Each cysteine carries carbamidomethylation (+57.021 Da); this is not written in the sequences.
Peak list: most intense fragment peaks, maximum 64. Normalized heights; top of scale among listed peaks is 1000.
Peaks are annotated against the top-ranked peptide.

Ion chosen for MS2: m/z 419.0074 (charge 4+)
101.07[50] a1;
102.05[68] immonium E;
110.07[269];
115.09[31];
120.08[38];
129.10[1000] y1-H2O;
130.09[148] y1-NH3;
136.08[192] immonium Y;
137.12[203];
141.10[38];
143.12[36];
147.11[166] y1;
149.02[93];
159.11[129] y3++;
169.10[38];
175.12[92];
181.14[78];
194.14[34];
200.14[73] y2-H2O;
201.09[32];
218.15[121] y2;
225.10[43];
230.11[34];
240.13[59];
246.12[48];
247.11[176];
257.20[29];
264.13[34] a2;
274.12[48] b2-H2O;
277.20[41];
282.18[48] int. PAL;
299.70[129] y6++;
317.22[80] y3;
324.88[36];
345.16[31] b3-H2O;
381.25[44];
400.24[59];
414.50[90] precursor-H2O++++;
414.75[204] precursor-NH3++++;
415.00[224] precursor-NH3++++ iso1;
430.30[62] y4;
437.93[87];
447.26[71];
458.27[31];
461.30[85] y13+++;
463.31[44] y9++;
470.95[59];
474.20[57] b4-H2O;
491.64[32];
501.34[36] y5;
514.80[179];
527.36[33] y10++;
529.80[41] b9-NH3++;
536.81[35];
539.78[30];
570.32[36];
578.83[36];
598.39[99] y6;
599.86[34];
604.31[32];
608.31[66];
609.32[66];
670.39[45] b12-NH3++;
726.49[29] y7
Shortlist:
#1 QYAEKKAKKPALVAK [0.99]
Modifications: none
Elemental formula: C77H133N21O20
Precursor mass error: -1.8 ppm
Cleavages seen: 10 of 14
Stretches of unproven order: Q1-Y2, A3-K5, A7-K8

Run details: The analysed material came from Homo sapiens. Recorded for this sample: material: cell lysate; method: SILAC, Q Exactive; silac pair: MCF-10A vs MCF-7. Protease: trypsin. Fragmentation type: HCD.